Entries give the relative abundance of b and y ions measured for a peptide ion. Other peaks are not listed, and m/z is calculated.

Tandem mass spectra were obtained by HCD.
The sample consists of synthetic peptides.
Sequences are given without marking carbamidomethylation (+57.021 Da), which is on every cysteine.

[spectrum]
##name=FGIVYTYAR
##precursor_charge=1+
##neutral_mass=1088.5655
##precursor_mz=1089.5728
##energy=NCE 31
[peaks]
{175.119, 100%} "y1"
{205.097, 8%} "b2"
{246.156, 13%} "y2"
{318.181, 65%} "b3"
{409.219, 15%} "y3"
{417.250, 29%} "b4"
{510.267, 22%} "y4"
{580.313, 15%} "b5"
{673.330, 13%} "y5"
{681.361, 19%} "b6"
{772.399, 7%} "y6"
{915.461, 7%} "b8"

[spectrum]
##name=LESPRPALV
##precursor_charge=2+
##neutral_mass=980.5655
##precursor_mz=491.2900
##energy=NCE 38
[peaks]
{118.086, 11%} "y1"
{231.170, 5%} "y2"
{243.134, 29%} "b2"
{330.166, 2%} "b3"
{399.260, 10%} "y4"
{555.361, 5%} "y5"
{583.320, 4%} "b5"
{652.414, 34%} "y6"
{739.446, 100%} "y7"
{751.410, 15%} "b7"
{864.494, 4%} "b8"
{868.489, 33%} "y8"

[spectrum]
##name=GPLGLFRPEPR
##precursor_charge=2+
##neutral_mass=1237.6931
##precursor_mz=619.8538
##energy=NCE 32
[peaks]
{155.081, 10%} "b2"
{175.119, 13%} "y1"
{268.166, 2%} "b3"
{272.172, 100%} "y2"
{325.187, 3%} "b4"
{438.271, 1%} "b5"
{486.275, 2%} "y8^2"
{498.267, 9%} "y4"
{591.343, 1%} "y10^2"
{741.441, 6%} "b7"
{838.493, 3%} "b8"
{967.536, 60%} "b9"
{971.542, 1%} "y8"
{1064.589, 2%} "b10"

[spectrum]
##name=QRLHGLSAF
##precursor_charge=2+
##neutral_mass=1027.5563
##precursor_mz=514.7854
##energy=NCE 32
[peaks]
{166.086, 100%} "y1"
{237.123, 24%} "y2"
{268.159, 13%} "b4^2"
{285.167, 7%} "b2"
{296.669, 77%} "b5^2"
{324.155, 8%} "y3"
{353.211, 52%} "b6^2"
{396.727, 97%} "b7^2"
{398.251, 8%} "b3"
{432.246, 35%} "b8^2"
{535.310, 41%} "b4"
{592.331, 36%} "b5"
{631.320, 5%} "y6"
{705.415, 29%} "b6"
{792.448, 15%} "b7"
{863.485, 20%} "b8"
{900.505, 15%} "y8"